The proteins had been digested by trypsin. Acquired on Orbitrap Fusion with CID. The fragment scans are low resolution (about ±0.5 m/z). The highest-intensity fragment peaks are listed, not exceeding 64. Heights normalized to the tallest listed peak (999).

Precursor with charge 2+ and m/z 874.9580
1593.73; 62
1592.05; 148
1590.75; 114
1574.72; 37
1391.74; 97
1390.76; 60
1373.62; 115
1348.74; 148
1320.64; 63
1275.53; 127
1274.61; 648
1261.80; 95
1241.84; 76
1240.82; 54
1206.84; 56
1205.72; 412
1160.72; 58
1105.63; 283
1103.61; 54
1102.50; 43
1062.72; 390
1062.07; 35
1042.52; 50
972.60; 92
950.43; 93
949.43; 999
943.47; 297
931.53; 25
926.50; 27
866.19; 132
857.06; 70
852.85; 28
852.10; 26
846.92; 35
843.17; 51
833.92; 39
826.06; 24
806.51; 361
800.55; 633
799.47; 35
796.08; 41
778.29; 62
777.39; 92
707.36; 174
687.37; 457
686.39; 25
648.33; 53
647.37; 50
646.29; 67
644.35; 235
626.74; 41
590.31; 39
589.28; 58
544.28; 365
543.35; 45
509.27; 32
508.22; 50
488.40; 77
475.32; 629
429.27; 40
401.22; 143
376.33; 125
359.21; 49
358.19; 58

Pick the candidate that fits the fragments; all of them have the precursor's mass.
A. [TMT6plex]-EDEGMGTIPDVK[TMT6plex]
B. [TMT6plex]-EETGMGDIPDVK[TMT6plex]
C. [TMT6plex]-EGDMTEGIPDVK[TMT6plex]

[TMT6plex]-EETGMGDIPDVK[TMT6plex], choice B. Matched b and y ions per candidate: 12 for A, 20 for B and 14 for C.

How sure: 0.99
Fragment matches:
mz,ion
949.43,b7
1274.61,b10
800.55,y5
475.32,y2
687.37,y4
1062.72,b8
866.19,precursor-18^2
1275.53,b10 13C
376.33,y1
1373.62,b11
1261.80,y10
950.43,b7 13C
972.60,y7
777.39,b5
488.40,b2
646.29,b4
1390.76,y11
589.28,b3
1160.72,y9
1103.61,y8
543.35,y8-18^2
931.53,b7-18